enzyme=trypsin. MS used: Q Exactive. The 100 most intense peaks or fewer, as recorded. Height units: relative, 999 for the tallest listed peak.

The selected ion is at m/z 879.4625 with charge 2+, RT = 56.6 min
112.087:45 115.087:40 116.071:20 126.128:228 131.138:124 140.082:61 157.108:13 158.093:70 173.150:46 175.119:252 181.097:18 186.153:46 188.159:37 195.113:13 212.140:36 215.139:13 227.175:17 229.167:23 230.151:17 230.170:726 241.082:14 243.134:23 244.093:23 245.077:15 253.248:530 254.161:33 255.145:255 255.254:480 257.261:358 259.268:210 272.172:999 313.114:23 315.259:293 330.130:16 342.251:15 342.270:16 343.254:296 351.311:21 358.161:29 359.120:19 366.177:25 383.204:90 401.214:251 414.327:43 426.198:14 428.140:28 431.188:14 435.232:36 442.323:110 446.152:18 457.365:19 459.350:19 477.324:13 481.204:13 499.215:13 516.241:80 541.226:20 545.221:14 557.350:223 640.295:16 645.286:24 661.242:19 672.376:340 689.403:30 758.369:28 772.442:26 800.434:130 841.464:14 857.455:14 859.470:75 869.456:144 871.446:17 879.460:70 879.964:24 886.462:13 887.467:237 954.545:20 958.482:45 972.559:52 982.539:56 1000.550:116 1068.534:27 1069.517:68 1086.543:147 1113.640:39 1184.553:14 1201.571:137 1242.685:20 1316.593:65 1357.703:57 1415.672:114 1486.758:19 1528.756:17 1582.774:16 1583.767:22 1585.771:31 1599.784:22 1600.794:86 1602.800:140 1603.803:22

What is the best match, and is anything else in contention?
[TMT6plex]-IVDDQSILEDEPR
How sure: 99%

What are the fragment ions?
y1	175.12
y2	272.17
y3	401.21
y4	516.24
y5	645.29
y6	758.37
y7	871.45
y8	958.48
y9	1086.54
y10	1201.57
y11	1316.59
y12	1415.67
b1	343.25
b2	442.32
b3	557.35
b4	672.38
b5	800.43
b6	887.47
b7	1000.55
b8	1113.64
b9	1242.69
b10	1357.70
b11	1486.76
y1-H2O	157.11
y1-NH3	158.09
y2-H2O	254.16
y2-NH3	255.15
y3-H2O	383.20
y4-NH3	499.22
y9-H2O	1068.53
y9-NH3	1069.52
y10-NH3	1184.55
b6-H2O	869.46
b7-H2O	982.54
a1	315.26
a2	414.33
a5	772.44
a6	859.47
a7	972.56
precursor^2	879.46
internal LE-CO	215.14
internal IL	227.18
internal LE	243.13
internal DQ	244.09
internal ED	245.08
internal VDD	330.13
internal LED	358.16
internal DDQ	359.12
internal DDQS	446.15
imm R-NH3	112.09
cleaved tag	230.17
reporter	126.13
reporter	131.14
precursor^2 13C	879.96

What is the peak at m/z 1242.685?
m/z 1242.685 is identified as b9, representing the first 9 residues (IVDDQSILE), charge 1+.

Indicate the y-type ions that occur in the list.
y1, y2, y3, y4, y5, y6, y7, y8, y9, y10, y11 and y12.